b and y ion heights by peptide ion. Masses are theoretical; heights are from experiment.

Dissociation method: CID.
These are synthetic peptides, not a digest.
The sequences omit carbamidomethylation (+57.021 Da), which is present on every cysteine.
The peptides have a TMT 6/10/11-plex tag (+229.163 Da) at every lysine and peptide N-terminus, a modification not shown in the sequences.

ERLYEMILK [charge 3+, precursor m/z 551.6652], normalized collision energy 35
    258.16=5% (b2++)
    359.21=5% (b1+)
    376.28=70% (y1+)
    396.23=10% (b4++)
    460.76=50% (b5++)
    489.36=100% (y2+)
    526.28=45% (b6++)
    582.82=30% (b7++)
    602.44=40% (y3+)
    639.36=20% (b8++)
    647.89=20% (y8++)
    733.48=30% (y4+)
    1051.54=5% (b6+)
    1164.63=5% (b7+)

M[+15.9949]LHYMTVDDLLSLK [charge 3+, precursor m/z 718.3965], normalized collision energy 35
    345.24=2% (y4++)
    376.28=60% (y1+)
    377.21=10% (b1+)
    459.30=2% (y6++)
    461.23=8% (b5++)
    489.36=49% (y2+)
    490.29=12% (b2+)
    511.75=6% (b6++)
    576.39=100% (y3+)
    616.87=2% (y9++)
    627.35=2% (b3+)
    676.31=73% (b9++)
    682.39=6% (y10++)
    689.48=64% (y4+)
    732.86=69% (b10++)
    763.92=1% (y11++)
    789.40=47% (b11++)
    790.41=77% (b4+)
    802.56=12% (y5+)
    832.45=4% (y12++)
    832.91=48% (b12++)
    888.99=3% (y13++)
    889.46=10% (b13++)
    917.59=9% (y6+)
    921.45=2% (b5+)
    1032.61=14% (y7+)
    1121.57=1% (b7+)
    1131.68=2% (y8+)
    1232.73=2% (y9+)

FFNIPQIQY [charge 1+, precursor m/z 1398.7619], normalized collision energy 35
    524.31=7% (b2+)
    638.35=55% (b3+)
    648.34=8% (y5+)
    751.43=100% (b4+)
    761.42=2% (y6+)
    848.49=2% (b5+)
    976.55=22% (b6+)
    1022.53=1% (y8+)
    1089.63=38% (b7+)
    1217.69=33% (b8+)